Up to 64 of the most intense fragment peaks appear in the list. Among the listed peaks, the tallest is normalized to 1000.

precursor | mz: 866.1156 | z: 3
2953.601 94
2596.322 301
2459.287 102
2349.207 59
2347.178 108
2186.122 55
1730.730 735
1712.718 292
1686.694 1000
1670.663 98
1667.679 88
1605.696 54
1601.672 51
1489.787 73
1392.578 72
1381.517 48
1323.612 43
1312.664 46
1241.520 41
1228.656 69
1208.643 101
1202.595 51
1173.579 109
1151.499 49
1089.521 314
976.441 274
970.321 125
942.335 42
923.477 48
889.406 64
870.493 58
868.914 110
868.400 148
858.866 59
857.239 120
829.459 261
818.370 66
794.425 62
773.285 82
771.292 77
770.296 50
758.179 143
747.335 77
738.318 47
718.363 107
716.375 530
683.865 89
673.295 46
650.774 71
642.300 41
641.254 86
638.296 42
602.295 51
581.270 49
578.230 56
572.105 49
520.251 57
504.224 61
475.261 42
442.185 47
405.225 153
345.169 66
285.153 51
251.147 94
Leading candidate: HIC[Carbamidomethyl]GAVLIDKTWLLSAAHC[Carbamidomethyl]FQR
Reliability: 0.99
Lower-ranked matches: none
Formula: C116H182N34O30S2 | Error: +1.8 ppm | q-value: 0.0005 | Protein: Inactive serine protease 39 (Prss39, O70169) | Taxon: Mus musculus | Measured neutral mass: 2595.325 Da
Identified fragments:
251.147 b2
638.296 b6
747.335 y5
818.370 y6
889.406 y7
923.477 y15²⁺
976.441 y8
1089.521 y9
1173.579 y20²⁺
1202.595 y10
1208.643 b11
1489.787 b13-H2O
2186.122 y19
2459.287 y21
2596.322 parent

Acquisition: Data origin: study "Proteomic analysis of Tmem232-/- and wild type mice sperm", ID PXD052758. This one is from Mus musculus. The protease used was trypsin. MS/MS acquired on timsTOF Pro. Fragment m/z values are singly charged equivalents where a charge could be assigned, and as recorded otherwise.